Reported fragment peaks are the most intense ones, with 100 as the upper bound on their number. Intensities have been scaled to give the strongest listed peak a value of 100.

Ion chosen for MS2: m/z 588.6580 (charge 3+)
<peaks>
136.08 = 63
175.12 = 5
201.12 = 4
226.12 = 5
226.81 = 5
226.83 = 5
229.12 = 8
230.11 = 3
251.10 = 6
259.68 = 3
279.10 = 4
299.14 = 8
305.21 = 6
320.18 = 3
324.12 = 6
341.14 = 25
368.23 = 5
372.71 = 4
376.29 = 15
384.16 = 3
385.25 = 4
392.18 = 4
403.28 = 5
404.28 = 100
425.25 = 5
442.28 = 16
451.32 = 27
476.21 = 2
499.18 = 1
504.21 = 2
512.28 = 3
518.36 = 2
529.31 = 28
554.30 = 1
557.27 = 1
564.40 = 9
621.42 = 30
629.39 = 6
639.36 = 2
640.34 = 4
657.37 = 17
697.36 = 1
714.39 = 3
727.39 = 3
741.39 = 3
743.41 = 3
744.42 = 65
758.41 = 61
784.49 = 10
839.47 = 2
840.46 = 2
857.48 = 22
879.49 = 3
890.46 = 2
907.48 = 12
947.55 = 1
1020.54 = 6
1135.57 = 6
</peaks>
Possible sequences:
1) [TMTpro]-VPQDYVTQSGPLR, 99%
Mods: a TMTpro tag on the N-terminus
Intensity explained: 78%
Bonds covered: 10 of 12
Neutral mass: 1762.952 Da
Residues whose order the peaks leave open: P2-Q3, P11-L12
Ion assignments: 404.28 (b1), 744.42 (b4), 136.08 (imm Y), 758.41 (y7), 529.31 (y5), 341.14 (internal PQD), 857.48 (y8), 657.37 (y6), 442.28 (y4), 376.29 (a1), 907.48 (b5), 305.21 (intact tag), 629.39 (b3), 1020.54 (y9), 1135.57 (y10), 251.10 (internal DY-28), 175.12 (y1), 425.25 (y4-17), 226.12 (internal PQ), 368.23 (y3-17), 640.34 (y6-17), 385.25 (y3), 201.12 (internal VT), 279.10 (internal DY), 230.11 (internal TQ), 320.18 (y6-18^2), 512.28 (y5-17), 741.39 (y7-17), 727.39 (b4-17), 879.49 (a5), 839.47 (y8-18), 504.21 (internal PQDY), 639.36 (y6-18), 840.46 (y8-17), 890.46 (b5-17)

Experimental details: Peptides were generated by digestion with trypsin. Source instrument: Orbitrap Fusion Lumos.